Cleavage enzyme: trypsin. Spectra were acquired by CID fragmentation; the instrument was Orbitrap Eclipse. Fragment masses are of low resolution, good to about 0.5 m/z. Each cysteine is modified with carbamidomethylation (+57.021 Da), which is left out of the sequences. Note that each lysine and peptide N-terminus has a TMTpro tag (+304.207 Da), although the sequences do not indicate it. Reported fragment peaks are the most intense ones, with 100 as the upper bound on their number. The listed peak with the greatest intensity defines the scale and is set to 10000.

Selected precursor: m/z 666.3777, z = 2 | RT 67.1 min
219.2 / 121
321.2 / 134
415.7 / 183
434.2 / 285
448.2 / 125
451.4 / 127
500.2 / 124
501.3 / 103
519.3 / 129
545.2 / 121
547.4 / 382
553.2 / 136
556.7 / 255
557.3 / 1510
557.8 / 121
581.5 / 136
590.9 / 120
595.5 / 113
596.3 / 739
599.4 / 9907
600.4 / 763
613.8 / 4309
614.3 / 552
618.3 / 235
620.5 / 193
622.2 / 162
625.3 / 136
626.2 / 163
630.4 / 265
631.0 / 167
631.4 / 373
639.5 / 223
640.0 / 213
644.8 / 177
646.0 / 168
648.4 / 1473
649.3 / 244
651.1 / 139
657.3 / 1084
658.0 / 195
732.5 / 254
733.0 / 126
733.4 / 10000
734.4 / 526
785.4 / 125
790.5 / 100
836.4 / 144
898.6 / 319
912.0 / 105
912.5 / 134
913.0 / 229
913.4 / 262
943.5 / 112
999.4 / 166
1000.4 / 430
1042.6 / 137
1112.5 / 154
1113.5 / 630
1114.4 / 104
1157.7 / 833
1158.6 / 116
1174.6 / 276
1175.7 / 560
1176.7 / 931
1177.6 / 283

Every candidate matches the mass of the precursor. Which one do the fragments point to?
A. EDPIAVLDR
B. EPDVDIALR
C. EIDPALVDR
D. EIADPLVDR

The peptide is EIADPLVDR (D). Tally of matched b and y ions: 5 for A, 4 for B, 7 for C and 10 for D.

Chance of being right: 99%
Peaks accounted for: y5 = 599.4 | y8 = 898.6 | b1 = 434.2 | b2 = 547.4 | b3 = 618.3 | b4 = 733.4 | b8 = 1157.7 | precursor-H2O++ = 657.3 | b4 M+1 = 734.4 | b8 M+1 = 1158.6